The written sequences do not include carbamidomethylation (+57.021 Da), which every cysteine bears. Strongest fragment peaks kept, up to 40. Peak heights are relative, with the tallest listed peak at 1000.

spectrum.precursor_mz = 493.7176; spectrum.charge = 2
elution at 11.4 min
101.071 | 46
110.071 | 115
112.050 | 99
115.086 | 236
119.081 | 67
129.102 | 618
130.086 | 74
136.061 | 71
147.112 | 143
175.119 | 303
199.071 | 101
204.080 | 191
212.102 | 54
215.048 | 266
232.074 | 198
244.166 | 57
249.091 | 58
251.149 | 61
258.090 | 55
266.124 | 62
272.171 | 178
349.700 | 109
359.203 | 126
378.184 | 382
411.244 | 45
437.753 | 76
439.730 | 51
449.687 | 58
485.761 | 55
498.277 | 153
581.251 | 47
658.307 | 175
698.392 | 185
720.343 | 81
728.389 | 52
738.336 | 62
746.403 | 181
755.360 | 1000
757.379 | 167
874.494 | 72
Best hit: ACPCSHVR
Chance of being right: 0.99
Other contenders: nothing close
PTMs: only the fixed ones
Chemical formula: C38H63N15O12S2
Mass error: -1.6 ppm
Matched intensity: 45%
Bond coverage: 5 of 7
Protein match: Autophagy-related protein 2 homolog A (ATG2A, Q2TAZ0)
Position in protein: 482-489
Taxon: Homo sapiens
Measured neutral mass: 985.421 Da
Stretches of unproven order: A1-C2, H6-V7
Matched peaks:
101.071 | 46 ?
110.071 | 115 imm. H
112.050 | 99 ?
115.086 | 236 ?
119.081 | 67 ?
129.102 | 618 ?
130.086 | 74 ?
136.061 | 71 ?
147.112 | 143 ?
175.119 | 303 y1
199.071 | 101 ?
204.080 | 191 a2
212.102 | 54 ?
215.048 | 266 ?
232.074 | 198 b2
244.166 | 57 ?
249.091 | 58 ?
251.149 | 61 ?
258.090 | 55 internal-CP
266.124 | 62 ?
272.171 | 178 ?
349.700 | 109 ?
359.203 | 126 ?
378.184 | 382 y6++
411.244 | 45 y3
437.753 | 76 ?
439.730 | 51 ?
449.687 | 58 y7-NH3++
485.761 | 55 ?
498.277 | 153 y4
581.251 | 47 internal-PCSHV
658.307 | 175 y5
698.392 | 185 ?
720.343 | 81 ?
728.389 | 52 ?
738.336 | 62 y6-NH3
746.403 | 181 ?
755.360 | 1000 y6
757.379 | 167 ?
874.494 | 72 ?

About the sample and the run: The material is from Homo sapiens. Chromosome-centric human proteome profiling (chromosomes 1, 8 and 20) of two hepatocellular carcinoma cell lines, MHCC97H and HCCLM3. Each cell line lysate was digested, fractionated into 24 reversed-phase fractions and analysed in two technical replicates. The sample: run type: fraction series; strain: MHCC97H; material: cells; health: hepatocellular carcinoma; method: Q Exactive, data-dependent LC-MS/MS. For these spectra the fragmentation method was HCD.